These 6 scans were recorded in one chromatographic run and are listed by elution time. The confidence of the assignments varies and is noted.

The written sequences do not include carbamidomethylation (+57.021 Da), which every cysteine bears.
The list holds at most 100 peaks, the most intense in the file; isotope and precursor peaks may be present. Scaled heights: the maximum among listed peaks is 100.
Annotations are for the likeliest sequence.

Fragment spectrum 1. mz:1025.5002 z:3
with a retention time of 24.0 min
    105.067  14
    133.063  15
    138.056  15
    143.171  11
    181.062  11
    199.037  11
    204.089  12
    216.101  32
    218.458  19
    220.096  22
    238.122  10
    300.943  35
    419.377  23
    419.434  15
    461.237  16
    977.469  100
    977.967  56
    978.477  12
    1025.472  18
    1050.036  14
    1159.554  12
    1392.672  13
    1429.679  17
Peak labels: no ion series assigned
Candidate sequences: unidentified

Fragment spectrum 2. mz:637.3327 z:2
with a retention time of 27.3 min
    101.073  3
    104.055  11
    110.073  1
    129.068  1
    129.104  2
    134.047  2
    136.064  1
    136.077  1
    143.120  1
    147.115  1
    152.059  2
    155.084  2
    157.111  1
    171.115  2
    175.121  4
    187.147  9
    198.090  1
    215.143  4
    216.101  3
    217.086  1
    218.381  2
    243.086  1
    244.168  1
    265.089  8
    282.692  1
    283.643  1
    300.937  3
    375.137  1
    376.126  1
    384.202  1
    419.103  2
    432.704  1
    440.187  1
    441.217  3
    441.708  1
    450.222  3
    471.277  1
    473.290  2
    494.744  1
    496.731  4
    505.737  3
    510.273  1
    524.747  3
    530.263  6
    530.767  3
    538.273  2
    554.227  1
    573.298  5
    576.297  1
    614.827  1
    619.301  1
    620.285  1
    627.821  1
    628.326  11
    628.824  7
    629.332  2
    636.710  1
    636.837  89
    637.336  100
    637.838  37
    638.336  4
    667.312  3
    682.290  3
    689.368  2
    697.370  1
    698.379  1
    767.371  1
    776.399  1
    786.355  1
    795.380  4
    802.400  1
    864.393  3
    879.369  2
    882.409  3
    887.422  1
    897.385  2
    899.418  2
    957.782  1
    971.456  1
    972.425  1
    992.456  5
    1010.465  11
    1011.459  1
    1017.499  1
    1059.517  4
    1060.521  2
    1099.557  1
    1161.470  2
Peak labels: no ion series assigned
Candidate sequences: unknown

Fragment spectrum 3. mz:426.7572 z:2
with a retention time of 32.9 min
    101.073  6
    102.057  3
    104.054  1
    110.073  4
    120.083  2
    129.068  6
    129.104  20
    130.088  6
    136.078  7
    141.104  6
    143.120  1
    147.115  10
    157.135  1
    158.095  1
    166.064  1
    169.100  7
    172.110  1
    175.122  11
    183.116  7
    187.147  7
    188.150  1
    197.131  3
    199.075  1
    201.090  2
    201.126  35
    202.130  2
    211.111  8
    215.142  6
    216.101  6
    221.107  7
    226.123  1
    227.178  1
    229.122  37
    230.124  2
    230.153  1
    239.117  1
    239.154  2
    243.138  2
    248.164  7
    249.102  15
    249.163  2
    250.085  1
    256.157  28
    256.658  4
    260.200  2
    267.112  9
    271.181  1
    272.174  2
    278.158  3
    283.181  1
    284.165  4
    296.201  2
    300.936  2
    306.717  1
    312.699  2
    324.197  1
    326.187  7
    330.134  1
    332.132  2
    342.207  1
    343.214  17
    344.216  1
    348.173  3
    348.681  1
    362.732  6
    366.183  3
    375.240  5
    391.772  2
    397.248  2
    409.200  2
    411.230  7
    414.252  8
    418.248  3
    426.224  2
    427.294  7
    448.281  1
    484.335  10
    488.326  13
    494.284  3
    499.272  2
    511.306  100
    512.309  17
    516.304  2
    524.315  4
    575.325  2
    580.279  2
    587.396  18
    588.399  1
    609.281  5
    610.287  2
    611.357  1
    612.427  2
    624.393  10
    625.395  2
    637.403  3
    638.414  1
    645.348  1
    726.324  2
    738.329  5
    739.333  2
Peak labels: 511.306 = y5; 229.122 = b2; 201.126 = a2; 256.157 = y5++; 343.214 = y3; 512.309 = y5 iso1; 175.122 = y1; 624.393 = y6; 211.111 = b2-H2O; 414.252 = y4; 326.187 = y3-NH3; 169.100 = PA internal; 141.104 = PA-CO internal; 256.658 = y5++ iso1; 494.284 = y5-NH3; 102.057 = a1; 418.248 = precursor-NH3++; 230.124 = b2 iso1; 202.130 = a2 iso1; 625.395 = y6 iso1; 312.699 = y6++; 158.095 = y1-NH3; 344.216 = y3 iso1; 324.197 = b3-H2O; 342.207 = b3
Candidate sequences:
* EVIPAPAR (prob. 80%)

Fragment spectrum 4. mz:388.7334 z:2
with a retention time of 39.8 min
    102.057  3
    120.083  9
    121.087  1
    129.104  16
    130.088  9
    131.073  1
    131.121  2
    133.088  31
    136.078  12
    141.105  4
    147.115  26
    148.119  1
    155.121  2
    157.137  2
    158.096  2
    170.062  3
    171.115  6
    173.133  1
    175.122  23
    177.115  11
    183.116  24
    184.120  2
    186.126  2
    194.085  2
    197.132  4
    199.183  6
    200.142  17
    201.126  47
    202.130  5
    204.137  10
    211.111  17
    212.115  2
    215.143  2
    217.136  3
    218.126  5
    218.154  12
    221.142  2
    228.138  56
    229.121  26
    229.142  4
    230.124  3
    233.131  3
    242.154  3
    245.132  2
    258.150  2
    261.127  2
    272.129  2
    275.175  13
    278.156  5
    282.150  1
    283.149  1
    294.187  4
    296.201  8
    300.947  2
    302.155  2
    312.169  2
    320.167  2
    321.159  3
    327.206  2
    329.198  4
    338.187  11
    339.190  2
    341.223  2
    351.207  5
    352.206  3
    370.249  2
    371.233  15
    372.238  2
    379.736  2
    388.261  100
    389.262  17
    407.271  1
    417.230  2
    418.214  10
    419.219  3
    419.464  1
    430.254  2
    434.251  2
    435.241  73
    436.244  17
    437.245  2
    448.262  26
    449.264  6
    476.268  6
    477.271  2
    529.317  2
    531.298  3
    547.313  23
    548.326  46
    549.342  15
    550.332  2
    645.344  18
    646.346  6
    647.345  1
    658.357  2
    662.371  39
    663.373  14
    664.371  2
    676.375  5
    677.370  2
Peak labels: no ion series assigned
Candidate sequences: unknown

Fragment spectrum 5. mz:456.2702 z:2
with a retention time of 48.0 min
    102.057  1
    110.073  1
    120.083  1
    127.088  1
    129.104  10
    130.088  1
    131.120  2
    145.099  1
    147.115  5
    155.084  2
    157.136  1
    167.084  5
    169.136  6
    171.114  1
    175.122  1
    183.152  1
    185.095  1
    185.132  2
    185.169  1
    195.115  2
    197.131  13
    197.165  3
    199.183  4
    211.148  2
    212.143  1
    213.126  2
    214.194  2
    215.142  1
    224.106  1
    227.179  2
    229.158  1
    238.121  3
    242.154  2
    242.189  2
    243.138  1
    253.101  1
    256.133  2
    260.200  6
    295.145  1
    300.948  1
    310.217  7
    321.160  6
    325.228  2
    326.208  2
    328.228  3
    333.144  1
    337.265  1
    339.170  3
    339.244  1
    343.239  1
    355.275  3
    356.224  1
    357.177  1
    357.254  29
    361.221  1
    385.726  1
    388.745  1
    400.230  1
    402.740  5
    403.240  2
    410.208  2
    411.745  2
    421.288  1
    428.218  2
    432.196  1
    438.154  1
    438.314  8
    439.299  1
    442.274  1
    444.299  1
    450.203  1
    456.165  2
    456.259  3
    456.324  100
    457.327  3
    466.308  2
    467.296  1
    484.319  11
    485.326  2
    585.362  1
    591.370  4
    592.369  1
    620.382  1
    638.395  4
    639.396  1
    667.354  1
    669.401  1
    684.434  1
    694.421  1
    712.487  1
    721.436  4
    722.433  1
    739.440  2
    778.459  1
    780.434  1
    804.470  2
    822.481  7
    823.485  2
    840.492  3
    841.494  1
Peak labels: no ion series assigned
Candidate sequences: unassigned

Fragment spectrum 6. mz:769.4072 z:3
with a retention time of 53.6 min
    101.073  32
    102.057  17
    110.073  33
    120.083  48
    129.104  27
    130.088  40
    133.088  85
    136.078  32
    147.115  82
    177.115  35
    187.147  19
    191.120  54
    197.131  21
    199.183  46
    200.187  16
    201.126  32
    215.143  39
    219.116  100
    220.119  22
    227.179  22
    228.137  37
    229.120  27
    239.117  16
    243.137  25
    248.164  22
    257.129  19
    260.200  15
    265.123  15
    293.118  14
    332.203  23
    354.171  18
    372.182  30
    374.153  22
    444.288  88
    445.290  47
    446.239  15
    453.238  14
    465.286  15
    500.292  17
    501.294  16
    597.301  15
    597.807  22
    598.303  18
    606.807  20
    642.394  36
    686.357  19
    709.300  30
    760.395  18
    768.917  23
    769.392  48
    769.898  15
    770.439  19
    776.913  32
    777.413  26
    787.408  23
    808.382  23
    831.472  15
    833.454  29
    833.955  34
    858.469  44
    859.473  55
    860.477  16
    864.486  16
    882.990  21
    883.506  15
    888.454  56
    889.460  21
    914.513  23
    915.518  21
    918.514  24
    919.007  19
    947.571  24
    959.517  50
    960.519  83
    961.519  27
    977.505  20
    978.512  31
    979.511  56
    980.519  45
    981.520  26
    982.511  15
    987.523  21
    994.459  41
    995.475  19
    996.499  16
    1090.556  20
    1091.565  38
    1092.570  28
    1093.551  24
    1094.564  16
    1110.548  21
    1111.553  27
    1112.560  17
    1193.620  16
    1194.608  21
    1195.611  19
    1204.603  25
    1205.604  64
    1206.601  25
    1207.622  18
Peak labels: no ion series assigned
Candidate sequences: not identified

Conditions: The proteins were cleaved with trypsin. Acquisition details: instrument Q Exactive HF-X, fragmentation HCD.